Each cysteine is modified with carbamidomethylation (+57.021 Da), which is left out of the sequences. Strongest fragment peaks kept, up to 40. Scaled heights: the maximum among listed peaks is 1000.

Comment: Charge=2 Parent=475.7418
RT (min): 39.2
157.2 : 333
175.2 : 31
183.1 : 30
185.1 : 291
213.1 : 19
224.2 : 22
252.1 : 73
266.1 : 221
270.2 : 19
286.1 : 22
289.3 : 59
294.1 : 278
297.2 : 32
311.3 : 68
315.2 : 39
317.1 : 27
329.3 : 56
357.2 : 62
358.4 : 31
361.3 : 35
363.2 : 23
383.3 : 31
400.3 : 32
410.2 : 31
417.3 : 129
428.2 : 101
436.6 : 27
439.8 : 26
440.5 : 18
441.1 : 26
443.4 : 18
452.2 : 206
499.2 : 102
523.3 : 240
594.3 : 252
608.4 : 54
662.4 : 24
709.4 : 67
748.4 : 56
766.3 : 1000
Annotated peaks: 157.2 -> a2, 175.2 -> y1, 185.1 -> b2, 224.2 -> b3-H2O, 289.3 -> y2, 329.3 -> a4, 357.2 -> b4, 400.3 -> a5, 410.2 -> b5-H2O, 428.2 -> b5, 452.2 -> y3, 499.2 -> b6, 523.3 -> y4, 594.3 -> y5, 662.4 -> b7, 709.4 -> y6, 766.3 -> y7
Rank 1: AIGDAAYNR
Confidence: 0.99
Molecular formula: C40H63N13O14
Mass error: +7.7 ppm
Intensity explained: 69%
Cleavages seen: 7 of 8
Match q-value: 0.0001
Observed mass: 949.469 Da

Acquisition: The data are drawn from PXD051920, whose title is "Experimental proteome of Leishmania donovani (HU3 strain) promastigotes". The sample derives from Leishmania donovani. Sample details: strain: HU3; material: promastigote cells; time: mid-logarithmic growth phase; medium: RPMI with 10% fetal bovine serum and hemin. Enzyme used for proteolysis: trypsin. MS/MS acquired on LTQ Orbitrap Velos. The fragment scans are low resolution (about ±0.5 m/z).